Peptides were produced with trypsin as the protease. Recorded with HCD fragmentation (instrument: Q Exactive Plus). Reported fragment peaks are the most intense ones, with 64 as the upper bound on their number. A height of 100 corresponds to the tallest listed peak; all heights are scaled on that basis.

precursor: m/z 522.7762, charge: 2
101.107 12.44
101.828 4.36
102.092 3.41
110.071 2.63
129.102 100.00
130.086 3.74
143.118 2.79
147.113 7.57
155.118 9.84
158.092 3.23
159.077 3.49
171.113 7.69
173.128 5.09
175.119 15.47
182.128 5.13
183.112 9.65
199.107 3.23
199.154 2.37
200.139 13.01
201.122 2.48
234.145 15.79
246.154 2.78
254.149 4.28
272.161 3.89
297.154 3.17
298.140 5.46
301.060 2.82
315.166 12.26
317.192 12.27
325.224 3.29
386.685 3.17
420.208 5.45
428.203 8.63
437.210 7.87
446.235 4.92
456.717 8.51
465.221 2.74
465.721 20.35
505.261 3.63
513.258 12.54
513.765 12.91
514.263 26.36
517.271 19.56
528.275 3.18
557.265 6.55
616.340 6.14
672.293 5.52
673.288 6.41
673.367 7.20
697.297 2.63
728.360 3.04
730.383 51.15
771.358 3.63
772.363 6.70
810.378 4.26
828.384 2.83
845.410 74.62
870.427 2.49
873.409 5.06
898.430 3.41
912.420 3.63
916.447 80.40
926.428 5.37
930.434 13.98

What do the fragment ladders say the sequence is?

The precursor ion at m/z 522.7762 carries charge 2+, so its neutral mass is 1043.538 Da.

y ladder as read from the C-terminus, with water plus a proton (19.018) as the base:
y1 175.119: +156.101 = R
y2 246.154: +71.035 = A
y3 317.192: +71.038 = A
y4 446.235: +129.043 = E
y5 517.271: +71.036 = A
y6 616.340: +99.069 = V
y7 673.367: +57.027 = G
y8 730.383: +57.016 = G
y9 845.410: +115.027 = D
y10 916.447: +71.037 = A
From: last y ion; to: whole peptide (MH+); difference: 128.10 = K

The b-ion series, read from the N-terminus, with a start of 1.007 (one proton):
b2 200.139: +199.132 = a gap (could be A + K, in either order)
b3 315.166: +115.027 = D
b ion 528.275: +213.109 = a gap (could be G + R, or N + V, in either order)
b ion 728.360: +200.085 = a gap (could be A + E, in either order)
b ion 870.427: +142.067 = a mass that would fit A + A
Difference between MH+ less water and the last b ion: 156.11 = R

matched_peptide = KADGGVAEAAR; calculated_mass = 1043.536 Da.

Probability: 99%
Peak assignments:
175.119 y1
246.154 y2
317.192 y3
446.235 y4
517.271 y5
616.340 y6
673.367 y7
730.383 y8
845.410 y9
916.447 y10
200.139 b2
315.166 b3
528.275 b6
728.360 b8
870.427 b10
158.092 y1-17
828.384 y9-17
898.430 y10-18
182.128 b2-18
183.112 b2-17
297.154 b3-18
298.140 b3-17
101.107 a1
513.765 prec-18^2
514.263 prec-17^2
Apparently also in the isolation window: LGTVDHGESK, 2+, precursor 521.76. Ions: y1 147.113, b2 171.113, y2 234.145, b3 272.161, y4 420.208, y5 557.265, y6 672.293, y7 771.358